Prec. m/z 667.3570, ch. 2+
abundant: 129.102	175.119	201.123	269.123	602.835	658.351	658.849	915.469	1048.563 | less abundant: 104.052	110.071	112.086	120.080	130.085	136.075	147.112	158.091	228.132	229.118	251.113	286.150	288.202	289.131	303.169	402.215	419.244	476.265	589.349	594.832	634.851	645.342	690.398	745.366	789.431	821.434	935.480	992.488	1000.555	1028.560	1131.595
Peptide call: ERLNMTLGLMR
ID confidence: near certain
Modified residues: none
Matched intensity: 66%
Cleavages seen: 10 of 10
Precursor neutral mass: 1332.699 Da
What each peak is:
- 175.119: y1
- 602.835: y10++
- 269.123: b2-NH3
- 915.469: b8
- 658.849: parent-NH3++
- 1048.563: y9
- 658.351: parent-H2O++
- 935.480: y8
- 690.398: y6
- 289.131: y2-NH3
- 1000.555: a9
- 1028.560: b9
- 476.265: y4
- 286.150: b2
- 589.349: y5
- 821.434: y7
- 158.091: y1-NH3
- 228.132: int LN
- 104.052: M immonium
- 112.086: R-NH3 immonium
- 402.215: y3-NH3
- 419.244: y3
- 745.366: b6

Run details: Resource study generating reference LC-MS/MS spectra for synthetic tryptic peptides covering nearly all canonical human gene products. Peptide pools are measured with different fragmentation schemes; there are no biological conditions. Experimental condition: run type: standard. The data were collected using HCD fragmentation. These are synthetic peptides, not a digest.